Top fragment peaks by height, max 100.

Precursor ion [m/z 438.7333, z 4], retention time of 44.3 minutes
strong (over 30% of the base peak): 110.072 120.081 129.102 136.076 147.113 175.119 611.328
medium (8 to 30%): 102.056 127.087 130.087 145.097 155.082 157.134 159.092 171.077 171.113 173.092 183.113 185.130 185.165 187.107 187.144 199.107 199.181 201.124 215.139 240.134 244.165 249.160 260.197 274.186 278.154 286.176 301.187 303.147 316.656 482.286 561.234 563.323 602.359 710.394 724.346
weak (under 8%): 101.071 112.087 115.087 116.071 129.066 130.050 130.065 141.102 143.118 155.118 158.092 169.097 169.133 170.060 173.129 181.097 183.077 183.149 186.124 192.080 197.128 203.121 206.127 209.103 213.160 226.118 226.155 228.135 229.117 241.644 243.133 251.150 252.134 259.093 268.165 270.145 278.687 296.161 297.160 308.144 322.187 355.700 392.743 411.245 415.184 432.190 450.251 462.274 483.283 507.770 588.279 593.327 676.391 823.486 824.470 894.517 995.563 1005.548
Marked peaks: y1 175.119 | immonium H 110.072 | y5 611.328 | y6 710.394 | immonium E 102.056 | y4 482.286 | b4 561.234 | int TAL 286.176 | b2 303.147 | y2 274.186 | y7 823.486 | b3 432.190 | y3 411.245 | y8 894.517 | int TAL-H2O 268.165 | int PTA 270.145 | int PTA-H2O 252.134 | y1-NH3 158.092 | y4 2+ 241.644 | y6 2+ 355.700 | y9 995.563 | y5-H2O 2+ 297.160 | immonium R-NH3 112.087 | y3 2+ 206.127
Peptide matches: {"(carb)-MKEEVPTALVEAHVR": "99%"}
Modified residues: carbamylation on the N-terminus | Molecular formula: C75H126N22O24S | Precursor error: +0.3 ppm | Share of listed intensity explained: 29% | Protein match: SWI/SNF complex subunit SMARCC2 (SMARCC2, Q8TAQ2) | Observed mass: 1750.904 Da | Order taken from the database: M1-K2, V5-P6

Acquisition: The sample comes from Homo sapiens. The sample: material: peripheral blood mononuclear cells; treatment: untreated control; extract: nuclear proteins; method: Q Exactive LC-MS/MS. Digestion enzyme: trypsin. Fragmented by HCD.